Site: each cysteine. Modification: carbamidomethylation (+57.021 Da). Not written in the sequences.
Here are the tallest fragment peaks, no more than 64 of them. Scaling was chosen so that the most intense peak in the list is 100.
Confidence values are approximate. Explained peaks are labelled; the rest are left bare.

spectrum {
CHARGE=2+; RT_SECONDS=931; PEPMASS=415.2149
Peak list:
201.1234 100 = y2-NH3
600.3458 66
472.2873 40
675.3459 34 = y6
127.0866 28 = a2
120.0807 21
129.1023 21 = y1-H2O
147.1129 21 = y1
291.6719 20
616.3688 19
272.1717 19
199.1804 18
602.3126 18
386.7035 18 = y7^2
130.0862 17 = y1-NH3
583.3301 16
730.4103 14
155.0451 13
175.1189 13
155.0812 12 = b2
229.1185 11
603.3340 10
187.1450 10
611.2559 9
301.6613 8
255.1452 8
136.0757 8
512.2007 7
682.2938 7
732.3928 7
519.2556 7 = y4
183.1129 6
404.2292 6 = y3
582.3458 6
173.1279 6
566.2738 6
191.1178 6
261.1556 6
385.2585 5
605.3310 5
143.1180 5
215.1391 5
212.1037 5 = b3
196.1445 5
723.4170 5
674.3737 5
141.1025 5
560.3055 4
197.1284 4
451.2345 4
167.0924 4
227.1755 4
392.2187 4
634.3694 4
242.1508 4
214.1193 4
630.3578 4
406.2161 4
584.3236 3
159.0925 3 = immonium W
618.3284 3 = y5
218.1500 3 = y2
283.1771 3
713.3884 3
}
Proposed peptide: GPGVDWAK - 0.99
Elemental formula: C38H56N10O11
Calculated mass: 828.4130 Da
Share of listed intensity explained: 36%
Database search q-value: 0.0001
Order not shown by the fragments: none

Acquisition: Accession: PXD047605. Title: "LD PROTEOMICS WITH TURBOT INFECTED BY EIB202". The sample material stems from Scophthalmus maximus. The proteins underwent trypsin digestion. Fragmentation by HCD; spectra measured on Q Exactive HF.